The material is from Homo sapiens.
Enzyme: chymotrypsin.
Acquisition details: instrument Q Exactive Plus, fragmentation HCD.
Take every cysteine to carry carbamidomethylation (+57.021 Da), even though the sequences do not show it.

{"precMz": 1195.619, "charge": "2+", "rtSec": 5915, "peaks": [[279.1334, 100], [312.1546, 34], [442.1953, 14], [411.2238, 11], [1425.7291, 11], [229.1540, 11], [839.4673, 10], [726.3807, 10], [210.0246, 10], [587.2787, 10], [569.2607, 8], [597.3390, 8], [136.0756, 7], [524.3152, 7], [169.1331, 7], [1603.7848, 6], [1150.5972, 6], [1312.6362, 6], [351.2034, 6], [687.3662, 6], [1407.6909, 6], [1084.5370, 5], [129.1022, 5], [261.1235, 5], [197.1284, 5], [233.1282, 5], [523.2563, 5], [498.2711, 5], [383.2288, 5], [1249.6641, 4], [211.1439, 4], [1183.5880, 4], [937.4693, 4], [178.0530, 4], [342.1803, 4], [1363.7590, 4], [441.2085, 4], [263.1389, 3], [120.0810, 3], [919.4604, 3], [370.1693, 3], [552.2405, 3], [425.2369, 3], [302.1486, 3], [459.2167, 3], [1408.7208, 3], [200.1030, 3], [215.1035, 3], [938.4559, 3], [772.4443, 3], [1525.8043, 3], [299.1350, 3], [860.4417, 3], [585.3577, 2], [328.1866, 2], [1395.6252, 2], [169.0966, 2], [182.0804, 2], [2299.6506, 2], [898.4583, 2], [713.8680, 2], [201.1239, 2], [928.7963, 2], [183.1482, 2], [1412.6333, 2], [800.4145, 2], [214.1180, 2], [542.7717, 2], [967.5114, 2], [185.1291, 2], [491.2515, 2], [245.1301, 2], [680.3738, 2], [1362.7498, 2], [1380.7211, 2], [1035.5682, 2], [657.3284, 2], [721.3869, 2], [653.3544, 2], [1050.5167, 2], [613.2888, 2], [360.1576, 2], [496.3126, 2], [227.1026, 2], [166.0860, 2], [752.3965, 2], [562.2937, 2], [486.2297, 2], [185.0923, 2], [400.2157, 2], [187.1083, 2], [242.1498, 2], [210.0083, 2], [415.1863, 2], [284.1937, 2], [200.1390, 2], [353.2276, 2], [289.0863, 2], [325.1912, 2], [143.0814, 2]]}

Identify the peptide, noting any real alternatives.
AAAQSGTPGPVFVELPVDVLYPY
Reliability: 0.99

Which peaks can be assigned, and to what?
- y1+, 182.0804
- y2+, 279.1334
- y3+, 442.1953
- b2+, 143.0814
- b3+, 214.1180
- b4+, 342.1803
- b6+, 486.2297
- b7+, 587.2787
- b11+, 937.4693
- b12+, 1084.5370
- b14+, 1312.6362
- b15+, 1425.7291
- y2-H2O+, 261.1235
- b7-H2O+, 569.2607
- b11-H2O+, 919.4604
- b15-NH3+, 1408.7208
- internal PVD, 312.1546
- internal DVL, 328.1866
- internal PGPV, 351.2034
- internal PVDV, 411.2238
- internal LPVD, 425.2369
- internal DVLY, 491.2515
- internal PGPVF, 498.2711
- internal PGPVFV, 597.3390
- internal PVDVLY, 687.3662
- imm(F), 120.0810
- imm(Y), 136.0756

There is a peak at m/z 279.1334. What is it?
Ion: y2+. m/z: 279.1334. Corresponds to the last 2 residues (PY), charge 1+.

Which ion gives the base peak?
What appears at m/z 279.1334 is y2+, namely the last 2 residues (PY), charge 1+.

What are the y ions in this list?
y1, y2 and y3.